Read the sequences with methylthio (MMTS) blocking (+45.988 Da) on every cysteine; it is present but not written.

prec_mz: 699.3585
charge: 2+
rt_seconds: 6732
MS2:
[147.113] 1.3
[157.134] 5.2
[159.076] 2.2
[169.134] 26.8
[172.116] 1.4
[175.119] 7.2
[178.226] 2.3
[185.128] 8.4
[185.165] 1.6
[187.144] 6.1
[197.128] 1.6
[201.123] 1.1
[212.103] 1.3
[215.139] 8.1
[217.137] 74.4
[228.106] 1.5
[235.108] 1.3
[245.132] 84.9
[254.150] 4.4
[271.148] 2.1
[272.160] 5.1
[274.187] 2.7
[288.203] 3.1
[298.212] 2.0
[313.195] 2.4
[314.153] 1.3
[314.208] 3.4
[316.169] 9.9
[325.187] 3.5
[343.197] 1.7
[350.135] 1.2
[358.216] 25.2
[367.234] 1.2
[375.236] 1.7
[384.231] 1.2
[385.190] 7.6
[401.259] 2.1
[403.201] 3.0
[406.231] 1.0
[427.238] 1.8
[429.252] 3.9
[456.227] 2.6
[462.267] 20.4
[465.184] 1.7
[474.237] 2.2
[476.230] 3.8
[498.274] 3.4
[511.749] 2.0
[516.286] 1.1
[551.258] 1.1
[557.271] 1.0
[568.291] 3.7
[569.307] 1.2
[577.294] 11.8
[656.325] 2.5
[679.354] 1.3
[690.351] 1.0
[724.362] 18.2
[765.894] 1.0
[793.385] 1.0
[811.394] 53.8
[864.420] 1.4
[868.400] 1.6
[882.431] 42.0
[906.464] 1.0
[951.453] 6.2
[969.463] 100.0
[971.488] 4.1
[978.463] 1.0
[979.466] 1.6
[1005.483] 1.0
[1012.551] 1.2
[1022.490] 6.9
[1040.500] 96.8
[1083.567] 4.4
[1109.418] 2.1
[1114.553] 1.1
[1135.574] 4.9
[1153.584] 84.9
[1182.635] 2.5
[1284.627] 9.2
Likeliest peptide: LMLASASFDSTVR - tentative or IMLASASFDSTVR - tentative
The sequence fits with Ile and with Leu.
Ion assignments (top candidate):
m/z 157.134: int LA-CO
m/z 159.076: int AS
m/z 175.119: y1
m/z 185.128: int LA
m/z 201.123: int TV
m/z 217.137: a2
m/z 235.108: int SF
m/z 245.132: b2
m/z 254.150: int LAS-H2O
m/z 272.160: int LAS
m/z 274.187: y2
m/z 316.169: int MLA
m/z 343.197: int LASA
m/z 350.135: int SFD
m/z 358.216: b3
m/z 375.236: y3
m/z 401.259: a4
m/z 403.201: int MLAS
m/z 429.252: b4
m/z 462.267: y4
m/z 476.230: y9-H2O++
m/z 498.274: b5-H2O
m/z 511.749: y10-H2O++
m/z 516.286: b5
m/z 568.291: y11-H2O++
m/z 569.307: b6-H2O
m/z 577.294: y5
m/z 690.351: precursor-H2O++
m/z 724.362: y6
m/z 793.385: y7-H2O
m/z 811.394: y7
m/z 864.420: y8-H2O
m/z 882.431: y8
m/z 951.453: y9-H2O
m/z 969.463: y9
m/z 1022.490: y10-H2O
m/z 1040.500: y10
m/z 1135.574: y11-H2O
m/z 1153.584: y11
m/z 1284.627: y12

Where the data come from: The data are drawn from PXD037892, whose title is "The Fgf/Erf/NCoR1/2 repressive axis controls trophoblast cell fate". This one is from Mus musculus. Sample conditions: strain: TSGFP trophoblast stem cell line; material: trophoblast stem cells; genotype: Tbl1x-3xFlag overexpression; treatment: PD0325901; dose: 3 µM; extract: anti-FLAG co-immunoprecipitation of nuclear extract, on-bead digest; method: Orbitrap Fusion Lumos. The protein sample was treated with trypsin for digestion. Which fragmentation method? HCD.